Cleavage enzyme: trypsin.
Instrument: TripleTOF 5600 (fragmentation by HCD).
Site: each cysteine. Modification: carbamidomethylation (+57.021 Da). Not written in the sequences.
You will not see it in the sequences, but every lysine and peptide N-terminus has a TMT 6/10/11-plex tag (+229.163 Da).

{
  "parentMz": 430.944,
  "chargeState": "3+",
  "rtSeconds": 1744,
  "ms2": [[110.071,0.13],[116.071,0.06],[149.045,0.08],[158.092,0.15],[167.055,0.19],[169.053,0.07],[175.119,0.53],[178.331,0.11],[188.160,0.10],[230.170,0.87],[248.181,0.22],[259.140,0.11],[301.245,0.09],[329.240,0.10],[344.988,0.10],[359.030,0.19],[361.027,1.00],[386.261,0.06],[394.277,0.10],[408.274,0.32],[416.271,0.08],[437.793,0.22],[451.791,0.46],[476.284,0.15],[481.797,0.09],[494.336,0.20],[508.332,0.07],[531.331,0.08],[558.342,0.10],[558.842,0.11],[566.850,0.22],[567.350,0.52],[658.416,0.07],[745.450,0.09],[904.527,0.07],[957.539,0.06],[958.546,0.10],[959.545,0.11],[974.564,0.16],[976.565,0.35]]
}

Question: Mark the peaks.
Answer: 158.092 y1-NH3 | 175.119 y1 | 230.170 cleaved tag | 259.140 y2-NH3 | 301.245 a1 | 329.240 b1 | 408.274 b3(2+) | 451.791 b4(2+) | 476.284 y4 | 481.797 y6(2+) | 508.332 b5(2+)

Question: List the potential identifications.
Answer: VKESITR
Confidence: very high
Not ruled out: -

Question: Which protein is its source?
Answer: Filamin-A (FLNA, P21333), residues 2140 to 2146 (shared; other genes: 1).

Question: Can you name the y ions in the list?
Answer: y1, y4 and y6.